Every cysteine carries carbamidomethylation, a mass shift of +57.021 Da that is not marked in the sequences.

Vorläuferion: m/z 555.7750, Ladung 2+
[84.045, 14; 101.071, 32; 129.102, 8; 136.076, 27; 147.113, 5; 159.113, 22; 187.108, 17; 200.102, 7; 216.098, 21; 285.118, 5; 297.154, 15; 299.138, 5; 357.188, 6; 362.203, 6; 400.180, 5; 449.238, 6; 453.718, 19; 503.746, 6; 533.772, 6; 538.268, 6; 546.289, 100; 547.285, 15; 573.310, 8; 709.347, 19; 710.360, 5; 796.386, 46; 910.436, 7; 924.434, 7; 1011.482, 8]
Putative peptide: VSQSYPSSQK
Match probability: 0.99
Other contenders: nothing close
Modifications: none
Molecular formula: C47H75N13O18
Calculated monoisotopic mass: 1109.5353 Da
Error: +0.1 ppm
Matched intensity: 82%
Bond coverage: 8 of 9
From protein: Cell division coordinator CpoB (cpoB, G3XDB2)
Taxon: Pseudomonas aeruginosa
Observed mass: 1109.535 Da
Order not shown by the fragments: S8-Q9
Matched peaks: 84.045 immonium Q-17 | 101.071 immonium Q | 129.102 y_1-18 | 136.076 immonium Y | 147.113 y_1 | 159.113 a_2 | 187.108 b_2 | 216.098 int. SQ | 297.154 b_3-18 | 362.203 y_3 | 449.238 y_4 | 453.718 y_8-18^2+ | 546.289 y_5 | 709.347 y_6 | 796.386 y_7 | 924.434 y_8 | 1011.482 y_9

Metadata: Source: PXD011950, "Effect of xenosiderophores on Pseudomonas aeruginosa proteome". Source organism: Pseudomonas aeruginosa PAO1. Sample conditions: strain: PAO1; material: cell lysate; medium: iron-starvation medium. The protease used was trypsin. Acquisition was done on Q Exactive.